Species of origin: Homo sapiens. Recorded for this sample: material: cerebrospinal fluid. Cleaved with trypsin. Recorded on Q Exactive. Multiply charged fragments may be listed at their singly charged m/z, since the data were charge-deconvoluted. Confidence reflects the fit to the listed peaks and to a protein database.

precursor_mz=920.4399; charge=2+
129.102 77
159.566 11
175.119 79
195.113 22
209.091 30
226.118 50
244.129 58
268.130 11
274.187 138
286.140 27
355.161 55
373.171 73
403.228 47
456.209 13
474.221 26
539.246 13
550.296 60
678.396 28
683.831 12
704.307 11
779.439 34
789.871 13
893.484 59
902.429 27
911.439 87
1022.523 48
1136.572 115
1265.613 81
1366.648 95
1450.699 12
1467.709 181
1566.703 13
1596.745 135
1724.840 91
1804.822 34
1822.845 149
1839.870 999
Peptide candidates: {"DKETTENENTKFEVR": "very strong, 99%"}
Modified residues: none | Elemental formula: C76H122N22O31 | Calculated monoisotopic mass: 1838.8646 Da | Error: +0.3 ppm | Backbone bonds with an ion: 14 of 14 | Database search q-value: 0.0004 | From protein: Secretogranin-1 (CHGB, P05060) | Organism: Homo sapiens
Peak identities: 175.119 y1, 274.187 y2, 403.228 y3, 550.296 y4, 678.396 y5, 779.439 y6, 893.484 y7, 1022.523 y8, 1136.572 y9, 1265.613 y10, 1366.648 y11, 683.831 y11++, 1467.709 y12, 1596.745 y13, 1724.840 y14, 244.129 b2, 373.171 b3, 474.221 b4, 704.307 b6, 1566.703 b13, 789.871 y13-H2O++, 226.118 b2-H2O, 355.161 b3-H2O, 456.209 b4-H2O, 911.439 precursor-H2O++, 1839.870 precursor